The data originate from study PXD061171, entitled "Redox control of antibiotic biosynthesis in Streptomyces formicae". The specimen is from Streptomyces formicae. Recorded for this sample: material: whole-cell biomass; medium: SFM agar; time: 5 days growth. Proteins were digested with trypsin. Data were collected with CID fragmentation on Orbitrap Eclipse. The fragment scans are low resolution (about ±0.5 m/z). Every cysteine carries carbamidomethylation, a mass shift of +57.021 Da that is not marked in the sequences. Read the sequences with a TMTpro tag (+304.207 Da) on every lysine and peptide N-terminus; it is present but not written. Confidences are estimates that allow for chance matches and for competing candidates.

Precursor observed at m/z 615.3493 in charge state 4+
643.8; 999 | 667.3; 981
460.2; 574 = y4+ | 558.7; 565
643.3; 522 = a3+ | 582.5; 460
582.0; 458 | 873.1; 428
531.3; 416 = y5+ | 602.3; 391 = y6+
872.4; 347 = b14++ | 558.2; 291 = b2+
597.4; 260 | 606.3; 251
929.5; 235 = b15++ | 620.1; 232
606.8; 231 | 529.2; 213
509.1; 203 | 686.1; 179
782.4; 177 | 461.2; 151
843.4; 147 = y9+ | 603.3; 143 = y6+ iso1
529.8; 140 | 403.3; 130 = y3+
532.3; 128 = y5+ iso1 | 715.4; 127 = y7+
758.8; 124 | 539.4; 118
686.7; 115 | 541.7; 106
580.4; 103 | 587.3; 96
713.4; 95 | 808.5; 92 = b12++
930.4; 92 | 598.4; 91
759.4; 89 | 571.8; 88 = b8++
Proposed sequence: RPISITAVVDCVGALAAGN(+0.98)LR, 0.70; else RPISITAVVDCVGALAAGNLR(+0.98), 0.15
Protein match: Uncharacterized protein (KY5_6404c, A0A291QIL1)
Location: 13-33
Measured neutral mass: 2457.368 Da